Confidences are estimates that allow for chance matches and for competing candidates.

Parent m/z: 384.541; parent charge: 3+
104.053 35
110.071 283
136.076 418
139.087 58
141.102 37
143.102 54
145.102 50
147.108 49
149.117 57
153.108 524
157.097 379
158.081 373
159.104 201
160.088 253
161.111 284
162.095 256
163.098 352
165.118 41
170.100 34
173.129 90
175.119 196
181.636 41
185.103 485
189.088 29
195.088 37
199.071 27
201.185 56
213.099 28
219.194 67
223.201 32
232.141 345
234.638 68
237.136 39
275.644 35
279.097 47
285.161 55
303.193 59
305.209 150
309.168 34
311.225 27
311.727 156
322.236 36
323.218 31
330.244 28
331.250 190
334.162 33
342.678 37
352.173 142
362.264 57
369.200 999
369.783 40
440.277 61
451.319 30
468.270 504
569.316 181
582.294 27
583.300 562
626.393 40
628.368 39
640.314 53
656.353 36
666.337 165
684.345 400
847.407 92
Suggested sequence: [iTRAQ8plex]-YDTVHGR, 0.99
Modifications: an iTRAQ 8-plex tag on the N-terminus | Calculated mass: 1150.6038 Da | Intensity explained: 52% | Bond coverage: 6 of 6 | From protein: Glyceraldehyde-3-phosphate dehydrogenase (GapC4, Q2TSX2) | Protein positions: 48-54 | Protein's organism: Phaeodactylum tricornutum | Measured neutral mass: 1150.601 Da | Order not fixed by the main ion series: none
Assigned peaks:
y3	369.200
b2	583.300
b1	468.270
y3²⁺	185.103
Imm-Y	136.076
b3	684.345
y2	232.141
Imm-H	110.071
y1	175.119
y5	569.316
b3-H2O	666.337
y3-NH3	352.173
y4²⁺	234.638
a1	440.277
y5²⁺	285.161
VH internal	237.136
HG internal	195.088
y6²⁺	342.678
a3	656.353
y6-NH3²⁺	334.162

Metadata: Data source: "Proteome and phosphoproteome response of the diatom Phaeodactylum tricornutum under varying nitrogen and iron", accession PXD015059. The sample was sourced from Phaeodactylum tricornutum. Sample details: material: cells. Proteolytic enzyme: trypsin. The instrument was LTQ Orbitrap Velos.